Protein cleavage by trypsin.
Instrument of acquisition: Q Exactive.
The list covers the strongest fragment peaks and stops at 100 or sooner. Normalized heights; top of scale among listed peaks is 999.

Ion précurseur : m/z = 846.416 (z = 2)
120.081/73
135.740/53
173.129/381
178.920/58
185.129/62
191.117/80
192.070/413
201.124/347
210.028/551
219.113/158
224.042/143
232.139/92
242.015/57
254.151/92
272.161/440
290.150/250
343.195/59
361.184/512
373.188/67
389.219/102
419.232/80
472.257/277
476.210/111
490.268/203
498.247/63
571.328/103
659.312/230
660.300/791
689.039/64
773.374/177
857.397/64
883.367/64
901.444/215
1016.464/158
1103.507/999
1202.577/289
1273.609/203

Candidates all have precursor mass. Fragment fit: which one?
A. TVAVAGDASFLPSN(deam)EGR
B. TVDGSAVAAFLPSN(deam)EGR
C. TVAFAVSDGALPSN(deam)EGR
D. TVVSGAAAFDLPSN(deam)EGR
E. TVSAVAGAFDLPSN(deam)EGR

Candidate C, TVAFAVSDGALPSN(deam)EGR. Series b and y, matched ions: 7 for A, 6 for B, 14 for C, 6 for D and 6 for E.

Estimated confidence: 0.99
Interpreted peaks: 120.08 = imm. F, 173.13 = a2, 185.13 = int AL, 191.12 = int AF-CO, 201.12 = b2, 219.11 = int AF, 232.14 = y2, 254.15 = b3-H2O, 272.16 = b3, 290.15 = int AFA, 361.18 = y3, 389.22 = int VAFA, 419.23 = b4, 472.26 = b5-H2O, 476.21 = y4, 490.27 = b5, 571.33 = b6-H2O, 660.30 = y6, 773.37 = y7, 901.44 = y9, 1016.46 = y10, 1103.51 = y11, 1202.58 = y12, 1273.61 = y13